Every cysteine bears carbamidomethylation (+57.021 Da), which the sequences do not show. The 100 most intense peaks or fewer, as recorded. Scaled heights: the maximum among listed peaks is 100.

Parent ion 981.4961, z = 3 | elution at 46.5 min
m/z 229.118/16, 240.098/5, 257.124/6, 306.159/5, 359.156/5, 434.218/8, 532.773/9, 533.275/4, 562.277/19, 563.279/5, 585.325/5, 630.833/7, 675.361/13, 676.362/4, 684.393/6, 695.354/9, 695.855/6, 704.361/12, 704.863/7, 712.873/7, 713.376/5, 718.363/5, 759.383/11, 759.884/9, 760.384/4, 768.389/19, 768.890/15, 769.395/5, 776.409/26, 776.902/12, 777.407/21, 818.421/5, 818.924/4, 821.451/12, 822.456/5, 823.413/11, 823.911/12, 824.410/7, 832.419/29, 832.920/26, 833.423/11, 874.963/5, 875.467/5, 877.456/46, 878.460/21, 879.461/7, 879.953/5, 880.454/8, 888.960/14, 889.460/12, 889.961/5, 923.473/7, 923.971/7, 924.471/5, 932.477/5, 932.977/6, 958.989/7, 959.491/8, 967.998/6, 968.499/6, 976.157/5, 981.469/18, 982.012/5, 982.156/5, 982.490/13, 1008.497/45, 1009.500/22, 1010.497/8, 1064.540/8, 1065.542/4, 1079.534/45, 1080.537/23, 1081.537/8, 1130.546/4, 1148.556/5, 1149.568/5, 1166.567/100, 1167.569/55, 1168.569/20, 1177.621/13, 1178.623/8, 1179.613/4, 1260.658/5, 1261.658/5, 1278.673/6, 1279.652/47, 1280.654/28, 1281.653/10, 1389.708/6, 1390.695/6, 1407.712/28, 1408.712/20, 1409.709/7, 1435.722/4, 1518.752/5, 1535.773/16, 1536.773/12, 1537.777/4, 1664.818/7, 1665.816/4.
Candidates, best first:
1. EVIKDVHGGEITEQQLSAMTTIQQMR (secure, 99%)
Modifications: none
Chemical formula: C123H208N36O43S2
Calculated monoisotopic mass: 2941.4637 Da
Precursor mass error: +0.9 ppm
Explained intensity: 90%
Backbone bonds with an ion: 19 of 25
Protein match: Iron-regulated protein (GPY51_00955, A0A6L9JE22)
Residues: 200-225
Residues the ladder does not order: E1-V2, I3-D5, G8-E10, M25-R26
Peak identities: b(2) 229.118, internal QQ 257.124, y(2) 306.159, internal TEQ 359.156, y(3) 434.218, b(10)++ 532.773, b(10)++ 13C 533.275, y(4) 562.277, y(4) 13C 563.279, b(5) 585.325, b(12)-H2O++ 630.833, y(5) 675.361, y(5) 13C 676.362, b(6) 684.393, b(13)-H2O++ 695.354, b(13)-H2O++ 13C 695.855, b(13)++ 704.361, b(13)++ 13C 704.863, y(6)-NH3 759.383, y(6)-NH3 13C 760.384, b(14)++ 768.389, b(14)++ 13C 768.890, b(14)++ 13C2 769.395, y(6) 776.409, y(6) 13C 777.407, b(7) 821.451, b(7) 13C 822.456, b(15)-H2O++ 823.413, b(15)-NH3++ 823.911, b(15)-NH3++ 13C 824.410, b(15)++ 832.419, b(15)++ 13C 832.920, b(15)++ 13C2 833.423, y(7) 877.456, y(7) 13C 878.460, y(7) 13C2 879.461, b(16)-NH3++ 880.454, b(16)++ 888.960, b(16)++ 13C 889.460, b(16)++ 13C2 889.961, b(17)-H2O++ 923.473, b(17)-H2O++ 13C 923.971, b(17)-H2O++ 13C2 924.471, b(17)++ 932.477, b(17)++ 13C 932.977, b(18)-H2O++ 958.989, b(18)-H2O++ 13C 959.491, b(18)++ 967.998, b(18)++ 13C 968.499, y(8) 1008.497, y(8) 13C 1009.500, y(8) 13C2 1010.497, b(10) 1064.540, b(10) 13C 1065.542, y(9) 1079.534, y(9) 13C 1080.537, y(9) 13C2 1081.537, y(10)-H2O 1148.556, y(10)-H2O 13C 1149.568, y(10) 1166.567, y(10) 13C 1167.569, y(10) 13C2 1168.569, b(11) 1177.621, b(11) 13C 1178.623, b(11) 13C2 1179.613, b(12)-H2O 1260.658, b(12)-H2O 13C 1261.658, b(12) 1278.673, y(11) 1279.652, y(11) 13C 1280.654, y(11) 13C2 1281.653, b(13)-H2O 1389.708, b(13)-NH3 1390.695, b(13) 1407.712, b(13) 13C 1408.712, b(13) 13C2 1409.709, b(14)-NH3 1518.752, b(14) 1535.773, b(14) 13C 1536.773, b(14) 13C2 1537.777, y(14) 1664.818, y(14) 13C 1665.816

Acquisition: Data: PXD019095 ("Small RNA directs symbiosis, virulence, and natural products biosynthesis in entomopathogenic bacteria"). Sample from Photorhabdus laumondii. Protease: trypsin. Instrument used: Q Exactive.